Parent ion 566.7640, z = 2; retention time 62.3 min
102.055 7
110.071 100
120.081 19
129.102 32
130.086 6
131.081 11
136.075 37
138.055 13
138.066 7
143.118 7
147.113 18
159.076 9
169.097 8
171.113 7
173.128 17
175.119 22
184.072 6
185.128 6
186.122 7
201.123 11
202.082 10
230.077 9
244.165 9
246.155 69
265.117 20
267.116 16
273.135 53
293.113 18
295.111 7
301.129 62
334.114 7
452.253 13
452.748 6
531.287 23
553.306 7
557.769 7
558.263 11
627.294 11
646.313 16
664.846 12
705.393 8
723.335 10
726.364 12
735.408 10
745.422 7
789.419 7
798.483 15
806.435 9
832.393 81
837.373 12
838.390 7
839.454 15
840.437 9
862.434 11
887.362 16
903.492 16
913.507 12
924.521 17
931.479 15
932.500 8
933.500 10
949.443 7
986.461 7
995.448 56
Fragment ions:
m/z 110.071: imm(H)
m/z 832.393: y7
m/z 246.155: y2
m/z 301.129: b2
m/z 995.448: y8
m/z 273.135: a2
m/z 136.075: imm(Y)
m/z 531.287: y5
m/z 175.119: y1
m/z 887.362: b7
m/z 646.313: y6
m/z 143.118: GL-28 internal
m/z 171.113: GL internal
First choice: HYWDGLDAR (confident, 99%)
Mods: none | Calculated monoisotopic mass: 1131.5098 Da | Intensity explained: 49% | Bond coverage: 6 of 8 | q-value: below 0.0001 | Observed mass: 1131.513 Da | Order not shown by the fragments: G5-D7

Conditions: Proteolysis: trypsin. Peptides were fragmented with HCD and the spectra were recorded on Orbitrap Exploris 480.